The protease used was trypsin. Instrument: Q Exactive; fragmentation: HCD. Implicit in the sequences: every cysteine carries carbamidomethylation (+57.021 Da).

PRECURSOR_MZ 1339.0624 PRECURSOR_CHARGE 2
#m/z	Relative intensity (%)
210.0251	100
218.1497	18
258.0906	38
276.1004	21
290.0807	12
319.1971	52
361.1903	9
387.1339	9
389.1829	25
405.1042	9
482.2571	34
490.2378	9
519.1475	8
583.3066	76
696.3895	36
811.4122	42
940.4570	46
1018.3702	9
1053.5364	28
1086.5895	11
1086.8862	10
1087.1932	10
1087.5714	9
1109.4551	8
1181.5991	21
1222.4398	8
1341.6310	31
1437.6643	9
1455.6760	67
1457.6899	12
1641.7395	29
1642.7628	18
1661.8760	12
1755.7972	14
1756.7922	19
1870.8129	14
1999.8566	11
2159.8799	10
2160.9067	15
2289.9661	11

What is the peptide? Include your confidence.
GSMIECEDNWNCQLEDITYTAK [confident]

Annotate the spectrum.
y2 (218.15), b3-H2O (258.09), b3 (276.10), int EC (290.08), y3 (319.20), a4 (361.19), b4 (389.18), int CED (405.10), y4 (482.26), int CEDN (519.15), y5 (583.31), y6 (696.39), y7 (811.41), y8 (940.46), b9-H2O (1018.37), y9 (1053.54), y10 (1181.60), b10 (1222.44), y11 (1341.63), y12-H2O (1437.66), y12 (1455.68), y13 (1641.74), y14 (1755.80), y14+i (1756.79), y15 (1870.81), y16 (1999.86), y17 (2159.88)

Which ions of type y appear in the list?
y2, y3, y4, y5, y6, y7, y8, y9, y10, y11, y12, y13, y14, y15, y16 and y17.

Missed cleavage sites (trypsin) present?
No.

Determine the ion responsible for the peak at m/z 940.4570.
The m/z 940.4570 peak is y8, meaning the last 8 residues (EDITYTAK), charge 1+.